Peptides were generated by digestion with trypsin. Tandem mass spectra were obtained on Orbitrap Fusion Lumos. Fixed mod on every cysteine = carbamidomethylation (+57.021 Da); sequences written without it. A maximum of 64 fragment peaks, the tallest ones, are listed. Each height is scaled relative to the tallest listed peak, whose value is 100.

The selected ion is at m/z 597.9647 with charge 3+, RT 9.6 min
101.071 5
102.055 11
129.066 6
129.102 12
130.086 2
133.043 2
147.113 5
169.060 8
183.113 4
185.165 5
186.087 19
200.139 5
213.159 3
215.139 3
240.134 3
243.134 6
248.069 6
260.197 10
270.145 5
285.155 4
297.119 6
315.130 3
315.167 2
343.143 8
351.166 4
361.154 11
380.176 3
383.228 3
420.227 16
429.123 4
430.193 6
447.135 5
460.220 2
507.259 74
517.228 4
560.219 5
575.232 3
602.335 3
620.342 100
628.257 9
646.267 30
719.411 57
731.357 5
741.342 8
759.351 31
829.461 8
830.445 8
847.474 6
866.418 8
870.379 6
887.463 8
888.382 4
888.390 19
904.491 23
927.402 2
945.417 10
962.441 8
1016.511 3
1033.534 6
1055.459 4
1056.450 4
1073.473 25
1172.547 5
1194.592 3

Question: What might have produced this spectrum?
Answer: AKDDSELEGQVISCLK [0.99]

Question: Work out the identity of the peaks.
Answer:
mz,ion
101.071,imm. Q
102.055,imm. E
129.102,y1-H2O
130.086,y1-NH3
133.043,imm. C(cam)
147.113,y1
183.113,b2-NH3
185.165,int. VI-CO
186.087,int. GQ
200.139,b2
213.159,int. VI
215.139,int. EL-CO
243.134,int. EL
248.069,int. SC
260.197,y2
285.155,int. GQV
297.119,int. EGQ-H2O
315.130,int. EGQ
315.167,b3
343.143,int. ISC-H2O
361.154,int. ISC
380.176,b7++
420.227,y3
430.193,b4
447.135,int. DDSE
460.220,int. VISC
507.259,y4
517.228,b5
602.335,y5-H2O
620.342,y5
628.257,b6-H2O
646.267,b6
719.411,y6
731.357,a7
741.342,b7-H2O
759.351,b7
829.461,y7-H2O
830.445,y7-NH3
847.474,y7
870.379,b8-H2O
887.463,y8-NH3
888.390,b8
904.491,y8
927.402,b9-H2O
945.417,b9
1016.511,y9-NH3
1033.534,y9
1055.459,b10-H2O
1056.450,b10-NH3
1073.473,b10
1172.547,b11